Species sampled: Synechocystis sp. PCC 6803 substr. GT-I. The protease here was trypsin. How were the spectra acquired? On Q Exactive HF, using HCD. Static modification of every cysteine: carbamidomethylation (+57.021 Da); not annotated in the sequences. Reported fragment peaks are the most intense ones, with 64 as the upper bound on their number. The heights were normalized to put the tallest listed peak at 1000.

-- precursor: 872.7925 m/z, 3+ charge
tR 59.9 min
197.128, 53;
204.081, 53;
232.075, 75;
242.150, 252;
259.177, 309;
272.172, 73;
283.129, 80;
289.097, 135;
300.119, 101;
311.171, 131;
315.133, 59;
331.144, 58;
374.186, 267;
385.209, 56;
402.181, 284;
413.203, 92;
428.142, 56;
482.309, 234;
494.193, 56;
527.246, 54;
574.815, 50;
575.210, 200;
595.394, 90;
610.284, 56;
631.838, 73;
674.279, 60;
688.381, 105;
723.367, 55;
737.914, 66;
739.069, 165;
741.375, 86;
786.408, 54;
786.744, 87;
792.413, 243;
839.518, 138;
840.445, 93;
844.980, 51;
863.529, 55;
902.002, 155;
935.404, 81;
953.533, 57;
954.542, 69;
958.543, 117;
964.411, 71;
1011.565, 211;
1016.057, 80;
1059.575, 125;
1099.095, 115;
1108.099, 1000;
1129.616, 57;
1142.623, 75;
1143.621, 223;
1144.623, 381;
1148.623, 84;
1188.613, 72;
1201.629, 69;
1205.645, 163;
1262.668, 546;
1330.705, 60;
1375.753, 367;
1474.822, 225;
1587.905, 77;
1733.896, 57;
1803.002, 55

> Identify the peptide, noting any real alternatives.
LGACPSDINTLVLGGHGDLMLPLPR
Match confidence: 99%

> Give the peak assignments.
- 204.081: internal-AC-CO
- 232.075: internal-AC
- 242.150: b3
- 272.172: y2
- 289.097: internal-GAC
- 300.119: internal-PSD
- 374.186: a4
- 402.181: b4
- 413.203: internal-PSDI
- 482.309: y4
- 527.246: internal-PSDIN
- 574.815: y10^2
- 595.394: y5
- 631.838: y12^2
- 688.381: y13^2
- 737.914: y14^2
- 792.413: y22^3
- 839.518: y7
- 844.980: y16^2
- 902.002: y17^2
- 954.542: y8
- 958.543: y18^2
- 1011.565: y9
- 1016.057: y19^2
- 1059.575: y20^2
- 1099.095: y21-H2O^2
- 1108.099: y21^2
- 1148.623: y10
- 1188.613: y11-NH3
- 1205.645: y11
- 1262.668: y12
- 1375.753: y13
- 1474.822: y14
- 1587.905: y15
- 1803.002: y17